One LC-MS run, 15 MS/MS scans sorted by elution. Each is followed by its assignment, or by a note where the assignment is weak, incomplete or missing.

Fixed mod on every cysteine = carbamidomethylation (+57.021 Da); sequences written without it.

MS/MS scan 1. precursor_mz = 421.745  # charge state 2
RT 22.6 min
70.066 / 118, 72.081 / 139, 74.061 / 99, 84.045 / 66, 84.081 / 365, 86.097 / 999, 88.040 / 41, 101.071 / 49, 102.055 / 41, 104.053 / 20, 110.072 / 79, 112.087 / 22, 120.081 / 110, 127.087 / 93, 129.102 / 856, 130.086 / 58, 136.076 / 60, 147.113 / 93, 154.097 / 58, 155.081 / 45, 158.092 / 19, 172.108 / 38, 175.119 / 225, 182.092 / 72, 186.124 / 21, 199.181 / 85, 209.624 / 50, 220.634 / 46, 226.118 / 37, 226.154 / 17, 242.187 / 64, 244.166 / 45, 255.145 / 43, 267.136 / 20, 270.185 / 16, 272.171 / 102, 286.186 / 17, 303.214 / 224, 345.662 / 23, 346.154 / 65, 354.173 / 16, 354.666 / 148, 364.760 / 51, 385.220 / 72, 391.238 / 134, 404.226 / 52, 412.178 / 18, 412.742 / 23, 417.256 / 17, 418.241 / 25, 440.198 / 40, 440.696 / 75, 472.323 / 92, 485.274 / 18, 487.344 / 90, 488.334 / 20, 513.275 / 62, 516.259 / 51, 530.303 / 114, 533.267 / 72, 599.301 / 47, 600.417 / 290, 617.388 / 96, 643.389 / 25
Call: QAISK[Carbamyl]PR - tentative
Measured neutral mass: 841.475 Da
Fragment matches: [(175.119, "y1"), (272.171, "y2"), (530.303, "y4"), (643.389, "y5"), (158.092, "y1-NH3"), (255.145, "y2-NH3"), (513.275, "y4-NH3"), (182.092, "b2-H2O"), (101.071, "a1"), (172.108, "a2"), (412.742, "precursor-H2O++"), (70.066, "Imm-P"), (84.045, "Imm-Q-NH3"), (86.097, "Imm-L/I"), (112.087, "Imm-R-NH3")]

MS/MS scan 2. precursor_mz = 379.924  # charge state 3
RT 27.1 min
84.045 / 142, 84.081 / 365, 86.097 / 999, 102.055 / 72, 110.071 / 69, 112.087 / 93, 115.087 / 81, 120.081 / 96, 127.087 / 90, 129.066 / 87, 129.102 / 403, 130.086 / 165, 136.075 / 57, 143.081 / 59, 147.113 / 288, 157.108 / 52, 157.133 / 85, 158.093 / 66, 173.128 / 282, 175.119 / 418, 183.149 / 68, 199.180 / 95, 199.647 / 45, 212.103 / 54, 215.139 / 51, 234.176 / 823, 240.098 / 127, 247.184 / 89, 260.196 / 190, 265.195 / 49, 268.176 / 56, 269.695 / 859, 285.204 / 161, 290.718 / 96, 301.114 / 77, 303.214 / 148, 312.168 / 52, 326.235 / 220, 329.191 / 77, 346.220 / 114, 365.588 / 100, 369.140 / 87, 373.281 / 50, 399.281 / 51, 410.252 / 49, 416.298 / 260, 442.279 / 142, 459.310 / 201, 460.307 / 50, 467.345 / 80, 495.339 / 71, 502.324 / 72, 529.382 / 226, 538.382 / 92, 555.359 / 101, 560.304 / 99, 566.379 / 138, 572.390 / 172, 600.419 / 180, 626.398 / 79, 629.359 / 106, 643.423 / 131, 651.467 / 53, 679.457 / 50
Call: RKPLALIK[Carbamyl]R - fairly confident
Molecular formula: C51H96N18O11; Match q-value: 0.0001; Protein: 40S ribosomal protein S15 (DPMN_107047, A0A9D4QKN1); Measured neutral mass: 1136.750 Da; Order not fixed by the main ion series: R1-K2, P3-L4
Fragment matches: [(175.119, "y1"), (346.220, "y2"), (459.310, "y3"), (572.390, "y4"), (643.423, "y5"), (285.204, "b2"), (495.339, "b4"), (566.379, "b5"), (679.457, "b6"), (157.108, "y1-H2O"), (158.093, "y1-NH3"), (329.191, "y2-NH3"), (442.279, "y3-NH3"), (555.359, "y4-NH3"), (626.398, "y5-NH3"), (268.176, "b2-NH3"), (467.345, "a4"), (538.382, "a5"), (651.467, "a6"), (84.081, "Imm-K-NH3"), (86.097, "Imm-L/I"), (112.087, "Imm-R-NH3")]

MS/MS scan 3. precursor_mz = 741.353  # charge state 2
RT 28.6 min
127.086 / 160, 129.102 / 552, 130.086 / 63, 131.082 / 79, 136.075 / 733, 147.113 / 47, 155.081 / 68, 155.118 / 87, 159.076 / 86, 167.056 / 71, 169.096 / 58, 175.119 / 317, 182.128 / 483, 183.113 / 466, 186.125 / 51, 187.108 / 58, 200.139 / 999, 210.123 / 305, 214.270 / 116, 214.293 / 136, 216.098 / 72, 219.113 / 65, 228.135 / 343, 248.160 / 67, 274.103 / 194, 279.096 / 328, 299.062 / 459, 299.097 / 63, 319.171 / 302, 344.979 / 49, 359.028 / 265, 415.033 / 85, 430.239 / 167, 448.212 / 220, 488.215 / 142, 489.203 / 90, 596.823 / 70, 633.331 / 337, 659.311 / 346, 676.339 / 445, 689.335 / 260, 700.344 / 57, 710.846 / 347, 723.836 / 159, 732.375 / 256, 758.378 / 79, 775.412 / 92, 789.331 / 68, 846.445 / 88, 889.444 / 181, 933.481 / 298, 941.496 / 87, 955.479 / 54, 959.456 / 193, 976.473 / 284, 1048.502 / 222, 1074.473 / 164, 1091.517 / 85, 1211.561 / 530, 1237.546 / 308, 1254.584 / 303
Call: QVYDSNVGK[Carbamyl]EGSR - fairly confident
Molecular formula: C60H96N20O24; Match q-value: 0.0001; Measured neutral mass: 1480.691 Da; Order not fixed by the main ion series: Q1-V2, G8-K9, G11-S12
Fragment matches: [(175.119, "y1"), (319.171, "y3"), (448.212, "y4"), (676.339, "y6"), (775.412, "y7"), (889.444, "y8"), (976.473, "y9"), (1091.517, "y10"), (1254.584, "y11"), (228.135, "b2"), (659.311, "y6-NH3"), (758.378, "y7-NH3"), (959.456, "y9-NH3"), (1074.473, "y10-NH3"), (1237.546, "y11-NH3"), (210.123, "b2-H2O"), (488.215, "b4-H2O"), (489.203, "b4-NH3"), (789.331, "b7-NH3"), (200.139, "a2"), (274.103, "int(EGS)"), (279.096, "int(YD)"), (136.075, "Imm-Y")]

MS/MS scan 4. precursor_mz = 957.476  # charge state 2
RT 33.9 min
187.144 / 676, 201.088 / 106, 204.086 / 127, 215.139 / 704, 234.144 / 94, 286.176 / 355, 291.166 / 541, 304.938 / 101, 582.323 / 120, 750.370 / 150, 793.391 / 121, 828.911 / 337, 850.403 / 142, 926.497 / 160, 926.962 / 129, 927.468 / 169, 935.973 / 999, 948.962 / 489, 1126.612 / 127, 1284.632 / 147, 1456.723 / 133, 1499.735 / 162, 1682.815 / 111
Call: not identified
Measured neutral mass: 1912.937 Da

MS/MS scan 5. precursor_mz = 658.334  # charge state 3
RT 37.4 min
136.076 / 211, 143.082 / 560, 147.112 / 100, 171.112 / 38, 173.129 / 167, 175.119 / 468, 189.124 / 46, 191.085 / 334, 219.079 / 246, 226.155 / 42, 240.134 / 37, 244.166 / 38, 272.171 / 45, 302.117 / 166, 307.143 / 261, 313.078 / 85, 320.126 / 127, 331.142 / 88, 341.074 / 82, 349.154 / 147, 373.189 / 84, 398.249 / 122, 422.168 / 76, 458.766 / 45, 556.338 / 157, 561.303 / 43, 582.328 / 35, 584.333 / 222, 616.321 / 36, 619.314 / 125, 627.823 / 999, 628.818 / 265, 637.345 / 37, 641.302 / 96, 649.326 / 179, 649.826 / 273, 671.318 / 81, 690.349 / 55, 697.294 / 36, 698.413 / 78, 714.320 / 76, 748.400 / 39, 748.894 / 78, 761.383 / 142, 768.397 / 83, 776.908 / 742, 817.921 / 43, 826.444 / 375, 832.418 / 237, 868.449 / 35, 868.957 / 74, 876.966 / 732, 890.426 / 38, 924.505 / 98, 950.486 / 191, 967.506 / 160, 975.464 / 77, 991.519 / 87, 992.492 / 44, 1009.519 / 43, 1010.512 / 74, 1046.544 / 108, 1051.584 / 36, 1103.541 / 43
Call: SMTVGNSSREEYLLTKR isolated at M+2 - fairly confident
Molecular formula: C82H139N25O29S; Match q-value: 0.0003; Protein: IF rod domain-containing protein (DPMN_107716, A0A9D4QLA8); Measured neutral mass: 1971.980 Da (M+2 peak); Order not fixed by the main ion series: S1-M2, N6-R9, E10-K16
Fragment matches: [(175.119, "y1"), (1051.584, "y8"), (748.400, "y12++"), (776.908, "y13++"), (826.444, "y14++"), (876.966, "y15++"), (219.079, "b2"), (320.126, "b3"), (768.397, "y13-NH3++"), (817.921, "y14-NH3++"), (868.449, "y15-NH3++"), (302.117, "b3-H2O"), (890.426, "b16-NH3++"), (191.085, "a2"), (136.076, "Imm-Y"), (868.957, "y15-NH3++ iso1")]

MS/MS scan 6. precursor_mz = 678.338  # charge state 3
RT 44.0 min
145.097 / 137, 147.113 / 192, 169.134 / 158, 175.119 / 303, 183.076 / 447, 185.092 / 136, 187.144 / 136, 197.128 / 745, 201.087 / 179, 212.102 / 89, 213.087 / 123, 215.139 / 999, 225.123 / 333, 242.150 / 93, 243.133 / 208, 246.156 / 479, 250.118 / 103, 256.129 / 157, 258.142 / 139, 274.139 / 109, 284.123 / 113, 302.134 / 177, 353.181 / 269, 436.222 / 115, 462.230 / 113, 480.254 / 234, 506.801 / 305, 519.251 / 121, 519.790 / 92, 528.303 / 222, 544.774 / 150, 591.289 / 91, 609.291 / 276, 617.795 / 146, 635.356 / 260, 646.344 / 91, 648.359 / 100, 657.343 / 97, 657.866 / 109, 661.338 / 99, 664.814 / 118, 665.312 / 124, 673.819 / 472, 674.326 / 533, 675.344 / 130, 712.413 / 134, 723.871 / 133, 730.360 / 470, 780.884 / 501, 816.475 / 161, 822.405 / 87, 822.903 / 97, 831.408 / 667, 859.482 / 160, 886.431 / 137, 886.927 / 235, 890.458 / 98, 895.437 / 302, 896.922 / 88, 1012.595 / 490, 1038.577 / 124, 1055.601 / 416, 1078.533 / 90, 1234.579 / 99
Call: ELQTTIEEEQRNVSEAR isolated at M+1 - confident
Molecular formula: C82H138N26O34; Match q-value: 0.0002; Measured neutral mass: 2031.992 Da (M+1 peak); Order not fixed by the main ion series: E1-L2, Q10-R11, N12-V13, S14-E15
Fragment matches: [(175.119, "y1"), (246.156, "y2"), (462.230, "y4"), (675.344, "y6"), (480.254, "y8++"), (544.774, "y9++"), (609.291, "y10++"), (673.819, "y11++"), (730.360, "y12++"), (780.884, "y13++"), (831.408, "y14++"), (895.437, "y15++"), (243.133, "b2"), (664.814, "y11-H2O++"), (822.405, "y14-H2O++"), (886.431, "y15-H2O++"), (886.927, "y15-NH3++"), (225.123, "b2-H2O"), (353.181, "b3-H2O"), (215.139, "a2"), (183.076, "int(EA-H2O)"), (201.087, "int(EA)"), (242.150, "int(LQ)"), (665.312, "y11-H2O++ iso1"), (674.326, "y11++ iso1"), (822.903, "y14-H2O++ iso1")]

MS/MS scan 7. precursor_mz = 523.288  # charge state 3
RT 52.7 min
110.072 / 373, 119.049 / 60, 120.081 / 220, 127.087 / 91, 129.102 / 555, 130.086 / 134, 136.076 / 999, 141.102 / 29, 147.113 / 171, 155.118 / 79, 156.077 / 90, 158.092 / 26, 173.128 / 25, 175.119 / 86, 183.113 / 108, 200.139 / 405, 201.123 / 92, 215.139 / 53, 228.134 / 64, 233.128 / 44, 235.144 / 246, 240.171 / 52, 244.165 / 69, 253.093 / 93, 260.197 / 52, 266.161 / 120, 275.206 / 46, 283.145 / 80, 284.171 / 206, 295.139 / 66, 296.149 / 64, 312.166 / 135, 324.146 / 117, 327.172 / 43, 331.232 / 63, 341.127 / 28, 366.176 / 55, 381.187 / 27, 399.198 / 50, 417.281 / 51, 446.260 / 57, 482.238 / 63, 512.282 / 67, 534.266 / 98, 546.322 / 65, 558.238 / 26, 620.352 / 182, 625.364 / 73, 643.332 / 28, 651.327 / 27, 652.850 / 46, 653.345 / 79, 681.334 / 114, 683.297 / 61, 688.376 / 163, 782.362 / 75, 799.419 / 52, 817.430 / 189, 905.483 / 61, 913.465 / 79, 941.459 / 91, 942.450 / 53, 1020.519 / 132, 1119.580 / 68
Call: YFK[Carbamyl]IQADIEAAKK - doubtful; [Carbamyl]-YFKIQADIEAAKK - doubtful
The site of the modification is ambiguous.
Measured neutral mass: 1566.842 Da
Fragment matches (best match): [(147.113, "y1"), (275.206, "y2"), (417.281, "y4"), (546.322, "y5"), (482.238, "b3"), (129.102, "y1-H2O"), (130.086, "y1-NH3"), (620.352, "y11-H2O++"), (283.145, "a2"), (120.081, "Imm-F"), (136.076, "Imm-Y")]

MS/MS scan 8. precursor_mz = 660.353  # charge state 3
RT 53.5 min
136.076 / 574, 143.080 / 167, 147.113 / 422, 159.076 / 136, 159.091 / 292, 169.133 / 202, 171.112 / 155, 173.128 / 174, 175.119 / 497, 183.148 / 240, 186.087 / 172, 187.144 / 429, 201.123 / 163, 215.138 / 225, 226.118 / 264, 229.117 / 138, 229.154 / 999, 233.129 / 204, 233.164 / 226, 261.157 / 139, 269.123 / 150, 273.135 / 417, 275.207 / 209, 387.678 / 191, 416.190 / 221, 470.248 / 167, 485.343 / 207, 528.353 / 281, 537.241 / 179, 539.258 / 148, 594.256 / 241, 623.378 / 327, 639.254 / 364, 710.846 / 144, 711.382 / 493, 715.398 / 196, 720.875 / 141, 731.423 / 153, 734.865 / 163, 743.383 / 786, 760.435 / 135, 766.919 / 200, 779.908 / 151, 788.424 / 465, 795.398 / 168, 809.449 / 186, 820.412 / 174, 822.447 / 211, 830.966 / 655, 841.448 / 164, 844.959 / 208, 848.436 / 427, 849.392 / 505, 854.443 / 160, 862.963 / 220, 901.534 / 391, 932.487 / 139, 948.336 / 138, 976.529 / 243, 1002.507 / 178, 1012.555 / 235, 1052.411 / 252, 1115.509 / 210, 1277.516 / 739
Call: HGNVEGPTGVQGLLDEVKK isolated at M+2 - fairly confident
Molecular formula: C85H141N25O29; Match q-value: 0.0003; Protein: peptidylprolyl isomerase (DPMN_150611, A0A9D4FI06); Measured neutral mass: 1978.037 Da (M+2 peak); Order not fixed by the main ion series: H1-E5, P7-G9, V10-Q11, G12-L13, L14-V17
Fragment matches: [(147.113, "y1"), (275.207, "y2"), (731.423, "y6"), (901.534, "y8"), (537.241, "b5"), (269.123, "b5++"), (594.256, "b6"), (849.392, "b9"), (1012.555, "y9-NH3"), (387.678, "b8-H2O++"), (416.190, "b9-H2O++"), (1115.509, "b12-H2O")]

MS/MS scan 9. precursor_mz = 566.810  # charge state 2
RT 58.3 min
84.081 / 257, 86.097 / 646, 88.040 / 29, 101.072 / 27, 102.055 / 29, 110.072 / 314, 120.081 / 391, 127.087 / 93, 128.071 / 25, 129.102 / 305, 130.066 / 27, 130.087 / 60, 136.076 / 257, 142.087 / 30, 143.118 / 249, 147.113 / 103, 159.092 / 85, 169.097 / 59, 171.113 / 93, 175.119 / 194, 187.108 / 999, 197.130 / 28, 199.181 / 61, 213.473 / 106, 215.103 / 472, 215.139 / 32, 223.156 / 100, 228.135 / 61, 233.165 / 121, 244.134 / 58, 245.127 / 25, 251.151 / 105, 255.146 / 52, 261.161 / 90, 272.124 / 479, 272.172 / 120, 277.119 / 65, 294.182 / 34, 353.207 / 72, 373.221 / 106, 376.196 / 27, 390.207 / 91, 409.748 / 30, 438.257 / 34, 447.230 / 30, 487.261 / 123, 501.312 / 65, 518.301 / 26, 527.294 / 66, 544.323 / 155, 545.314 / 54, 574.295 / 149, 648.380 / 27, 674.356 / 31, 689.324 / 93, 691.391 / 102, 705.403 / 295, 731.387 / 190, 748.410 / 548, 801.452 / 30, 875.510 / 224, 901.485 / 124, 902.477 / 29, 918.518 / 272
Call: DVGLGFK[Carbamyl]TPR - fairly confident
Molecular formula: C50H81N15O15; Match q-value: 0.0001; Protein: Small ribosomal subunit protein uS17 (DPMN_011404, A0A9D4S2G2); Measured neutral mass: 1131.605 Da; Order not fixed by the main ion series: D1-V2
Fragment matches: [(175.119, "y1"), (272.172, "y2"), (373.221, "y3"), (544.323, "y4"), (691.391, "y5"), (748.410, "y6"), (918.518, "y8"), (215.103, "b2"), (272.124, "b3"), (255.146, "y2-NH3"), (527.294, "y4-NH3"), (674.356, "y5-NH3"), (731.387, "y6-NH3"), (901.485, "y8-NH3"), (88.040, "a1"), (187.108, "a2"), (143.118, "int(GL-CO)"), (171.113, "int(GL)"), (228.135, "int(GLG)"), (376.196, "int(GFK[Carbamyl])"), (86.097, "Imm-L/I"), (120.081, "Imm-F")]

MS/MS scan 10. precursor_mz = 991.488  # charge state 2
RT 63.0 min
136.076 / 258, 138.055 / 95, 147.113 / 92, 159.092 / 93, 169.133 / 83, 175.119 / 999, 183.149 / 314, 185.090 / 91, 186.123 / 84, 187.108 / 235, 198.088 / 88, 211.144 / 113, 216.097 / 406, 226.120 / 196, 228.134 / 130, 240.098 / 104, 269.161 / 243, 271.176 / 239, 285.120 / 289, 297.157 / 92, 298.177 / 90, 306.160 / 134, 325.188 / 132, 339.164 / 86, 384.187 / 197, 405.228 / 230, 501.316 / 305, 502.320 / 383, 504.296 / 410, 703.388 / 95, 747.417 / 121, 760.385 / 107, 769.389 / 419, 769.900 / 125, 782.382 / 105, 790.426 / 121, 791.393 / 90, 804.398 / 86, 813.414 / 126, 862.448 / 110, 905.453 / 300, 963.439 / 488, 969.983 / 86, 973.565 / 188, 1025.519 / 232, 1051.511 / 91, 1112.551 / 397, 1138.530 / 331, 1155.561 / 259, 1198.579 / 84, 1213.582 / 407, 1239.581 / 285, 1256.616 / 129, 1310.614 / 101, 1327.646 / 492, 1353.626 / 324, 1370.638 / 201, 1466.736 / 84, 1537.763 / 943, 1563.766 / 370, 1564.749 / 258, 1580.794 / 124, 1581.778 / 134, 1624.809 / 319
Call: no peptide assigned
Measured neutral mass: 1980.961 Da

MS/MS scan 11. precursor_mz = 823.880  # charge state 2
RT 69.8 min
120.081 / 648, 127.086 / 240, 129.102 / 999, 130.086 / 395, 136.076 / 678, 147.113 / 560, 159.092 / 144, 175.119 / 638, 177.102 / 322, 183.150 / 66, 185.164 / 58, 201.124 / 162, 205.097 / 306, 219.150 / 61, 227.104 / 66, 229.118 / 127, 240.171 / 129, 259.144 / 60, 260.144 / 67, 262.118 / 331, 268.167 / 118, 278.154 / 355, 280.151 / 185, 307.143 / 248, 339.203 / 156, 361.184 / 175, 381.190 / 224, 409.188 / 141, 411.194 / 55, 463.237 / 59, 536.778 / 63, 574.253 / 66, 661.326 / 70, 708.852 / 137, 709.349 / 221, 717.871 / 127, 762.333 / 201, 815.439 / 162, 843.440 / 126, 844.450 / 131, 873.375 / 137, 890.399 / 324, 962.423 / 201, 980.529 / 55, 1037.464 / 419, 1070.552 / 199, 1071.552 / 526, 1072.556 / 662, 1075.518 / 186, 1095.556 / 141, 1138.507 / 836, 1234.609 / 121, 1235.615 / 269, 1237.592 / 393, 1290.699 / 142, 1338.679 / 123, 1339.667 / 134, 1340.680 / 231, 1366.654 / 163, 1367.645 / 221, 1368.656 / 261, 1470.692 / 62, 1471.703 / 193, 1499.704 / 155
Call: GFGFVTFQNSAEADR isolated at M+1 - fairly confident
Molecular formula: C73H104N20O24; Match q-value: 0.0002; Protein: RRM domain-containing protein (DPMN_181883, A0A9D4DEH4); Measured neutral mass: 1645.745 Da (M+1 peak); Order not fixed by the main ion series: G1-F2, N9-E12, A13-D14
Fragment matches: [(175.119, "y1"), (361.184, "y3"), (762.333, "y7"), (890.399, "y8"), (1037.464, "y9"), (1138.507, "y10"), (1237.592, "y11"), (205.097, "b2"), (262.118, "b3"), (409.188, "b4"), (873.375, "y8-NH3"), (1366.654, "y12-H2O"), (1367.645, "y12-NH3"), (177.102, "a2"), (381.190, "a4"), (120.081, "Imm-F"), (1368.656, "y12-NH3 iso1")]

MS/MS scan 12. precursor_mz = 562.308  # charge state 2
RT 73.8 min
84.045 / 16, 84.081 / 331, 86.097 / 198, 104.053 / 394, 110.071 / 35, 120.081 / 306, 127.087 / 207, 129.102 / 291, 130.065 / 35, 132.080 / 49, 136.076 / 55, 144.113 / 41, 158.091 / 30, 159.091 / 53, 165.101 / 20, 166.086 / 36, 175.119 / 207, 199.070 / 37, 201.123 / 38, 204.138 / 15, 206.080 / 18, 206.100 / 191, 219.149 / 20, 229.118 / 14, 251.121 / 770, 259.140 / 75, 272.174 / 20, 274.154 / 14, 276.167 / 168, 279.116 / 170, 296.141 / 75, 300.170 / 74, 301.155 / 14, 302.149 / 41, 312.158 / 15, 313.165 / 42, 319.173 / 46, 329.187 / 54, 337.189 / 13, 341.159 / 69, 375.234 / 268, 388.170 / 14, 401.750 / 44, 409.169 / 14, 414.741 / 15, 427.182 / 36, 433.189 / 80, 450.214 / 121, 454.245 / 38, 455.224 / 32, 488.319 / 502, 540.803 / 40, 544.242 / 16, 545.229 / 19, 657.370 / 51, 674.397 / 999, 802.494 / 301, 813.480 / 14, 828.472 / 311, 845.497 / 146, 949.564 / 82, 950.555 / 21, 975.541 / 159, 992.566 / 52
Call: MFK[Carbamyl]WLVTR - fairly confident
Molecular formula: C53H82N14O11S; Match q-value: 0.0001; Protein: Myosin motor domain-containing protein (DPMN_026642, A0A9D4RDQ0); Measured neutral mass: 1122.601 Da; Order not fixed by the main ion series: none
Fragment matches: [(175.119, "y1"), (276.167, "y2"), (375.234, "y3"), (488.319, "y4"), (674.397, "y5"), (845.497, "y6"), (992.566, "y7"), (279.116, "b2"), (450.214, "b3"), (158.091, "y1-NH3"), (259.140, "y2-NH3"), (657.370, "y5-NH3"), (329.187, "y5-NH3++"), (828.472, "y6-NH3"), (414.741, "y6-NH3++"), (975.541, "y7-NH3"), (433.189, "b3-NH3"), (251.121, "a2"), (201.123, "int(VT)"), (272.174, "int(WL-CO)"), (300.170, "int(WL)"), (86.097, "Imm-L/I"), (104.053, "Imm-M"), (120.081, "Imm-F"), (159.091, "Imm-W")]

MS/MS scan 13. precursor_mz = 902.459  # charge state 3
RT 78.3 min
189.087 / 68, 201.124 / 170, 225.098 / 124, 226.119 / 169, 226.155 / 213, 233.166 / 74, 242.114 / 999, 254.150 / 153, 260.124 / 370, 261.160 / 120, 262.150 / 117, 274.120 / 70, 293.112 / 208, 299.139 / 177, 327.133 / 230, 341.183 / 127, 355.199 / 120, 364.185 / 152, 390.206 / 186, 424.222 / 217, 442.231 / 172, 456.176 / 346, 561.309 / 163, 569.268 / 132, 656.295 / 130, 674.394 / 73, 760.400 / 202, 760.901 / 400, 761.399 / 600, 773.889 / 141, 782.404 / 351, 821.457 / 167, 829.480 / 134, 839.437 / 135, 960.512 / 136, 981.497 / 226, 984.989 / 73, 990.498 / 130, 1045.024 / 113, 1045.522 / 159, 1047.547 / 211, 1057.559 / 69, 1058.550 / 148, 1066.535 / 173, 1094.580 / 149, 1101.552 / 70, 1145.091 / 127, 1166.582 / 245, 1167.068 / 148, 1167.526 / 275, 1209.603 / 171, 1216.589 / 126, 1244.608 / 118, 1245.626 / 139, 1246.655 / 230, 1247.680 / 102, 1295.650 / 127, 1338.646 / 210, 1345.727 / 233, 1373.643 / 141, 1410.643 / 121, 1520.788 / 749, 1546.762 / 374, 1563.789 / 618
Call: not identified
Measured neutral mass: 2704.355 Da

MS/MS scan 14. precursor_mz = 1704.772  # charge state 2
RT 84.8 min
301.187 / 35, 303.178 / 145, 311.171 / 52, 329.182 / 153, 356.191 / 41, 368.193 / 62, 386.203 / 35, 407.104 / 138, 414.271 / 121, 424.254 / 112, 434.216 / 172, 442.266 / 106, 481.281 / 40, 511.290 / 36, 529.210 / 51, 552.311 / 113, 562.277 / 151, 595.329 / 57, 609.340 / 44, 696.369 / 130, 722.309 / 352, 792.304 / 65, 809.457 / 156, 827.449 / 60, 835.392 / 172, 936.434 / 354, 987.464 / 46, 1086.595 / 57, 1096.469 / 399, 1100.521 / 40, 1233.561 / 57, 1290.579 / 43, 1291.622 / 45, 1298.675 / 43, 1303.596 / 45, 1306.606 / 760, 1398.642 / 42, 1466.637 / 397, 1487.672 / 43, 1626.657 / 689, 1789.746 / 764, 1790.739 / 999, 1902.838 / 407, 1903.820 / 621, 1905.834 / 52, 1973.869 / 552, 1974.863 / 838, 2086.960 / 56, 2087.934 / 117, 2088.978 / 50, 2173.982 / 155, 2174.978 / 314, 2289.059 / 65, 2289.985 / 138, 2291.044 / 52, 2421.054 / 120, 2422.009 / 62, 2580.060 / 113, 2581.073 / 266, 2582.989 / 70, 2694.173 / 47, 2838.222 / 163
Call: TLGGIQGSICMDSIALYCCPLCTLCQMQR isolated at M+2 - confident
Molecular formula: C139H232N40O45S7; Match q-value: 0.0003; Protein: Cornifelin (DPMN_054661, A0A9D4CPW3); Measured neutral mass: 3407.529 Da (M+2 peak); Order not fixed by the main ion series: T1-G4, Q6-I9, C10-D12, P20-L21, Q28-R29
Fragment matches: [(303.178, "y2"), (434.216, "y3"), (562.277, "y4"), (722.309, "y5"), (835.392, "y6"), (936.434, "y7"), (1096.469, "y8"), (1306.606, "y10"), (1466.637, "y11"), (1626.657, "y12"), (1789.746, "y13"), (1902.838, "y14"), (1973.869, "y15"), (2086.960, "y16"), (2173.982, "y17"), (2580.060, "y20"), (329.182, "b4"), (442.266, "b5"), (827.449, "b9"), (1233.561, "b12"), (311.171, "b4-H2O"), (424.254, "b5-H2O"), (552.311, "b6-H2O"), (609.340, "b7-H2O"), (696.369, "b8-H2O"), (809.457, "b9-H2O"), (1100.521, "b11-H2O"), (1487.672, "b15-NH3"), (301.187, "a4"), (414.271, "a5"), (356.191, "int(GGIQ)"), (386.203, "int(IQGS)"), (407.104, "int(CMD)"), (1790.739, "y13 iso1"), (1974.863, "y15 iso1"), (2174.978, "y17 iso1"), (2581.073, "y20 iso1")]

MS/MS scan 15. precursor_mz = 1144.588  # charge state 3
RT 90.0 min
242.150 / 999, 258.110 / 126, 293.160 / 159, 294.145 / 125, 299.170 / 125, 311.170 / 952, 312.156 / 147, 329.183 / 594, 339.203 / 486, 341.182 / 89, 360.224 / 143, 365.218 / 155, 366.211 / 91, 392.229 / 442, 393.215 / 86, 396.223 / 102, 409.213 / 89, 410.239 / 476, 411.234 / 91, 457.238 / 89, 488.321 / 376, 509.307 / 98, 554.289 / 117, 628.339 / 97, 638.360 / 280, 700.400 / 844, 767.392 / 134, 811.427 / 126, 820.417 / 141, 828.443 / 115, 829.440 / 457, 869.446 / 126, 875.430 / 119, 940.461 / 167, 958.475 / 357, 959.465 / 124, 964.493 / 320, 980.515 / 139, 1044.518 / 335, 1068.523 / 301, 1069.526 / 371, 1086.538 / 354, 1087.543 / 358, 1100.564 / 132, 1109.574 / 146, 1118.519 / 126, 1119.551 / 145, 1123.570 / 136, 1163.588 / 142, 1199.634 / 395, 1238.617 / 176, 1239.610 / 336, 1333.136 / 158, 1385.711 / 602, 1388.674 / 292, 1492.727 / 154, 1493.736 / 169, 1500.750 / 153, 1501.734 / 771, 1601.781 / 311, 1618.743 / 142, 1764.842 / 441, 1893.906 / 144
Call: QLSVPLQGLEETLQEYTDWLQEEPDKNVK isolated at M+2 - fairly confident
Molecular formula: C152H237N37O53; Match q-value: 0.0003; Protein: RRM domain-containing protein (DPMN_011217, A0A9D4N3M8); Measured neutral mass: 3430.742 Da (M+2 peak); Order not fixed by the main ion series: Q1-L2, P5-Q14, P24-D25, N27-K29
Fragment matches: [(360.224, "y3"), (488.321, "y4"), (700.400, "y6"), (829.440, "y7"), (958.475, "y8"), (1086.538, "y9"), (1199.634, "y10"), (1385.711, "y11"), (1500.750, "y12"), (1601.781, "y13"), (1764.842, "y14"), (1893.906, "y15"), (1501.734, "y25++"), (242.150, "b2"), (329.183, "b3"), (811.427, "y7-H2O"), (940.461, "y8-H2O"), (1068.523, "y9-H2O"), (1069.526, "y9-NH3"), (1492.727, "y25-H2O++"), (311.170, "b3-H2O"), (312.156, "b3-NH3"), (410.239, "b4-H2O"), (258.110, "int(QE)"), (299.170, "int(LQG)"), (339.203, "int(PLQ)"), (341.182, "int(PDK)"), (396.223, "int(PLQG)"), (457.238, "int(DKNV)"), (509.307, "int(PLQGL)"), (1087.543, "y9 iso1")]

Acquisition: The sample analysed here came from Dreissena polymorpha. The peptides result from digestion with trypsin. MS used: Q Exactive.